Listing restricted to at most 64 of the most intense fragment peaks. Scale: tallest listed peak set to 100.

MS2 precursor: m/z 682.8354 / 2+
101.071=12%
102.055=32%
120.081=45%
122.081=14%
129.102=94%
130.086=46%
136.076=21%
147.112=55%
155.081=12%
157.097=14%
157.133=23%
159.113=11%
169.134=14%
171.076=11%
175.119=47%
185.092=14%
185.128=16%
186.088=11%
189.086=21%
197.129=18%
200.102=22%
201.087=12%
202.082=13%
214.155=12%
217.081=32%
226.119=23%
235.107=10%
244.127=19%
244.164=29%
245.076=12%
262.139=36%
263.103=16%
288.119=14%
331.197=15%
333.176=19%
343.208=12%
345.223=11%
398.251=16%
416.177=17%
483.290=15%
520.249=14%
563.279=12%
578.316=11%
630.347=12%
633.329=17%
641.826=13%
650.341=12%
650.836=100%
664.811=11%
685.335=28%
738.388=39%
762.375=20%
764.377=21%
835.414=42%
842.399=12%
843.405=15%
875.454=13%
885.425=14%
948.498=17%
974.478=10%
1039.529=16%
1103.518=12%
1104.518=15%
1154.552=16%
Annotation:
y1 +K: 147.112
y2 +D: 262.139
y3 +A: 333.176
b2 +AL: 185.128
b4 +GR: 398.251
b7 +PQD: 738.388
b8 +M(+15.99): 885.425
y1-H2O: 129.102
y1-NH3: 130.086
y2-H2O: 244.127
y5-CH4SO: 563.279
b10-CH4SO: 1039.529
b11-CH4SO: 1154.552
a2: 157.133
a3: 214.155
parent-CH4SO++: 650.836
imm. Q: 101.071
imm. F: 120.081
Putative peptide: ALGRPQDM(+15.99)FADK 0.99
Molecular formula: C58H93N17O19S
Theoretical neutral mass: 1363.6554 Da
Mass error: +0.6 ppm
Bonds covered: 7 of 11
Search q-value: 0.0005
Precursor neutral mass: 1363.656 Da
Order not fixed by the main ion series: A1-L2, G3-R4, P5-D7

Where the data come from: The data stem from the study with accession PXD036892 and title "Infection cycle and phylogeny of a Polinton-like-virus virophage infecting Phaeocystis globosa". The study isolates and characterises a virophage (PgVV-14T) that co-infects the alga Phaeocystis globosa together with the giant virus PgV-14T. Proteomics was done on purified viral particles, a virophage-only lysate, and infected versus control cells at early, middle and late infection (4, 6 and 8 h). The sample: method: Q Exactive HF. The digestion used trypsin. Fragmentation = HCD.